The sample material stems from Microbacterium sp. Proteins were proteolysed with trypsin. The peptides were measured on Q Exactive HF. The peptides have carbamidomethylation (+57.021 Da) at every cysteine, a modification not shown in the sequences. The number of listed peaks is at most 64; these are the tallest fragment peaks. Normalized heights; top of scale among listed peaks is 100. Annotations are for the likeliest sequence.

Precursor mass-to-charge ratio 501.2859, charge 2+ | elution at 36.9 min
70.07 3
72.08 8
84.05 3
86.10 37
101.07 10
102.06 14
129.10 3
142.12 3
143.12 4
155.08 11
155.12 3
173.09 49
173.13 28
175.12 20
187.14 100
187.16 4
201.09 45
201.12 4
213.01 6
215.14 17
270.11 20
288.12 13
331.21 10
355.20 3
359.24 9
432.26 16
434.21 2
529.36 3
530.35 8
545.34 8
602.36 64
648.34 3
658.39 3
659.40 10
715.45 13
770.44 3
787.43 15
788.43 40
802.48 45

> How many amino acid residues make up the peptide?
A total of 9 residues.

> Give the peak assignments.
* 175.12 = y1 +R
* 359.24 = y3 +AI
* 529.36 = y5 +AV
* 658.39 = y6 +E
* 787.43 = y7 +E
* 215.14 = b2 +TI
* 187.14 = a2
* 72.08 = immonium V
* 84.05 = immonium E-H2O
* 86.10 = immonium L/I
* 102.06 = immonium E

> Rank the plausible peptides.
TIEEAVAIR
Match confidence: 99%
Further peaks fit a co-eluting peptide: AESLGLTGVR, 2+, precursor 501.78. Ions: b2 201.09, b3 288.12, y3 331.21, y4 432.26, y5 545.34, y6 602.36, y7 715.45, y8 802.48